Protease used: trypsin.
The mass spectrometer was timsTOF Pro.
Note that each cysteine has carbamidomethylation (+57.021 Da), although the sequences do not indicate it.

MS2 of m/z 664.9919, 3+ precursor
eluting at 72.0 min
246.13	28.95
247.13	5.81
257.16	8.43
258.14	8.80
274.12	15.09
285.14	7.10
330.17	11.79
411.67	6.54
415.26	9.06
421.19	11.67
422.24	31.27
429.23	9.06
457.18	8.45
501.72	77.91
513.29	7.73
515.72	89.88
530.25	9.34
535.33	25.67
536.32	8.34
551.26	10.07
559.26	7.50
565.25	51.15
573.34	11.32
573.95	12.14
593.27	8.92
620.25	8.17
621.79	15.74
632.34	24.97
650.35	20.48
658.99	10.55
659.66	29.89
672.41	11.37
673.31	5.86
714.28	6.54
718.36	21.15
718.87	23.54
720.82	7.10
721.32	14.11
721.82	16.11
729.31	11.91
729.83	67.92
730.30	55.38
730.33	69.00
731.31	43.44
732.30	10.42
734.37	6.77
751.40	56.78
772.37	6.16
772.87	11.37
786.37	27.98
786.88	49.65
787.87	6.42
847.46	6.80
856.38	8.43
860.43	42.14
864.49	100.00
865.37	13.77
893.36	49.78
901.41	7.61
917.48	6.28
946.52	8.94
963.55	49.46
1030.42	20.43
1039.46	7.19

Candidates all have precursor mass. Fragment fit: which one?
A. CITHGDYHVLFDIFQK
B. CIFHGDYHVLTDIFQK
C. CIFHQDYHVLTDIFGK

Answer: B

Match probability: 0.99
Ion assignments: 422.24 is y3 +FQK | 535.33 is y4 +I | 650.35 is y5 +D | 751.40 is y6 +T | 864.49 is y7 +L | 963.55 is y8 +V | 632.34 is y10++ +YH | 718.36 is y12++ +GD | 860.43 is y14++ +FH | 573.95 is y14+++ | 274.12 is b2 +CI | 421.19 is b3 +F | 730.30 is b6 +HGD | 893.36 is b7 +Y | 1030.42 is b8 +H | 515.72 is b8++ | 565.25 is b9++ +V | 621.79 is b10++ +L | 729.83 is b12++ +TD | 786.37 is b13++ +I | 257.16 is y2-H2O | 258.14 is y2-NH3 | 734.37 is y6-NH3 | 847.46 is y7-NH3 | 946.52 is y8-NH3 | 720.82 is b12-H2O++ | 246.13 is a2 | 865.37 is a7 | 658.99 is parent-H2O+++ | 285.14 is internal FH | 330.17 is internal LTD | 429.23 is internal VLTD | 457.18 is internal FHGD | 513.29 is internal YHVL | 718.87 is y12++ isotope | 730.33 is b12++ isotope